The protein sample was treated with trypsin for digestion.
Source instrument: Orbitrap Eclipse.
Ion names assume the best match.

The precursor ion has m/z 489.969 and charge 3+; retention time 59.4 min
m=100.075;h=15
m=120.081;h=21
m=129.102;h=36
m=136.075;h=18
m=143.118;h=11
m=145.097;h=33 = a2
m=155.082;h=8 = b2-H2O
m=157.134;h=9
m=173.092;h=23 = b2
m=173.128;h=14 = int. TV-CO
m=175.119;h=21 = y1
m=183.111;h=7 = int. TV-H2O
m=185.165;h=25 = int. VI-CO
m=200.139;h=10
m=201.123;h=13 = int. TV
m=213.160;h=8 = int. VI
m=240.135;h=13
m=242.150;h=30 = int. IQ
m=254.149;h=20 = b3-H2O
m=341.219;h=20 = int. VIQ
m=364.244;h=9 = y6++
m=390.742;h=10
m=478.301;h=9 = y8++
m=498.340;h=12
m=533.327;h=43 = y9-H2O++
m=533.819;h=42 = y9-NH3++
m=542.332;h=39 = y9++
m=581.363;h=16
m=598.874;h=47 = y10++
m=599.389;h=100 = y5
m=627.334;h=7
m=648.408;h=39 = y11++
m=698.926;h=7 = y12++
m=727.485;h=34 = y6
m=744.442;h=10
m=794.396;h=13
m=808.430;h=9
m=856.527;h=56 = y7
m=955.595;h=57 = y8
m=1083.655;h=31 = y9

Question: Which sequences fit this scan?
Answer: ATVIQVEKPTLLR - 99%

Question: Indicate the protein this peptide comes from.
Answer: Transmembrane protein (TGME49_204310, S8GDY9), residues 1211 to 1223.